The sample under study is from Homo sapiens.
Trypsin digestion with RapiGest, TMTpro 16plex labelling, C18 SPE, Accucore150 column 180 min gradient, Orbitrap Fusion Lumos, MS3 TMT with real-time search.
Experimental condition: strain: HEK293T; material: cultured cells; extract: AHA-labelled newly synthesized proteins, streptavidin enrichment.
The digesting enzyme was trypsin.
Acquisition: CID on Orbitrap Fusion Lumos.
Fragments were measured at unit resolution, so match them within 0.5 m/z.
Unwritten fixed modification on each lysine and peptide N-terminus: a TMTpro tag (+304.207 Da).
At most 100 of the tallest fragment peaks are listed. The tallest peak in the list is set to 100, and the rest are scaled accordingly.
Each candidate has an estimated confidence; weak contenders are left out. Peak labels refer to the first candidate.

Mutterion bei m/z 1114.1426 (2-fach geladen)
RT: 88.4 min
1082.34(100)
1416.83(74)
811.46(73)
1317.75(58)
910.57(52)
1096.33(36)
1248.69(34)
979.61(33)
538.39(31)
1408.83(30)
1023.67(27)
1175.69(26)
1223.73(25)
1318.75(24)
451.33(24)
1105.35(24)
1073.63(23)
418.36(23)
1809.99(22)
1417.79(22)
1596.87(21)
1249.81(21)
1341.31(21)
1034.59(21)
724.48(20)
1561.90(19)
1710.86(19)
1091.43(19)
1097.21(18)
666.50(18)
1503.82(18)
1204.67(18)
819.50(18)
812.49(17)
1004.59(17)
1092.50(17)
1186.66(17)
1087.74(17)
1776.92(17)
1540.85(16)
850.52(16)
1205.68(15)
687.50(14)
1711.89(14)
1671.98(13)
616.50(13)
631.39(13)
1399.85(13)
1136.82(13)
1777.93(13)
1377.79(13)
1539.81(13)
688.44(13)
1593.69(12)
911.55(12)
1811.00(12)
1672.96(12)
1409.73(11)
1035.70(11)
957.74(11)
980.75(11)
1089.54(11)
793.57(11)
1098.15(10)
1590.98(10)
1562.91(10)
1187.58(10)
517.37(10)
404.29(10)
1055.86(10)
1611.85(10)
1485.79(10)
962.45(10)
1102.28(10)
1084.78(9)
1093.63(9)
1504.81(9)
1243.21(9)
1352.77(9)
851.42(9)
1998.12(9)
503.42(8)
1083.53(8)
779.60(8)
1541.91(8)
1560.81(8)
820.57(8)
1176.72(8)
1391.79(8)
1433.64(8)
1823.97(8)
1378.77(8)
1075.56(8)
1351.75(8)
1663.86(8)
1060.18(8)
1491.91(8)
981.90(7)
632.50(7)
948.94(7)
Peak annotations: 418.36: b1, 451.33: y1, 517.37: b2, 538.39: y2, 631.39: b3, 688.44: b4, 724.48: y3, 811.46: y4, 812.49: y4 isotope, 819.50: b5, 820.57: b5 isotope, 910.57: y5, 911.55: y5 isotope, 1004.59: b7, 1023.67: y6, 1073.63: b8-H2O, 1105.35: precursor-H2O++, 1136.82: y7, 1186.66: b9-H2O, 1187.58: b9-H2O isotope, 1204.67: b9, 1205.68: b9 isotope, 1223.73: y8, 1317.75: b10, 1318.75: b10 isotope, 1351.75: y9, 1391.79: y10-NH3, 1399.85: b11-NH3, 1408.83: y10, 1409.73: y10 isotope, 1416.83: b11, 1417.79: b11 isotope, 1485.79: b12-H2O, 1503.82: b12, 1504.81: b12 isotope, 1539.81: y11, 1596.87: y12, 1671.98: b13-H2O, 1710.86: y13, 1711.89: y13 isotope, 1776.92: b14, 1777.93: b14 isotope, 1809.99: y14, 1811.00: y14 isotope
Peptide candidates:
#1 LVNGMGQSLIVSWSK: firm, 99%
Chemical formula: C88[13C]14H169N21[15N]4O27S
Theoretical neutral mass: 2226.2692 Da
Matched intensity: 53%
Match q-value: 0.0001
Protein: Exportin-T (XPOT, O43592)
Location: 294-308
Organism: Homo sapiens
Neutral mass: 2226.271 Da
Residues the ladder does not order: none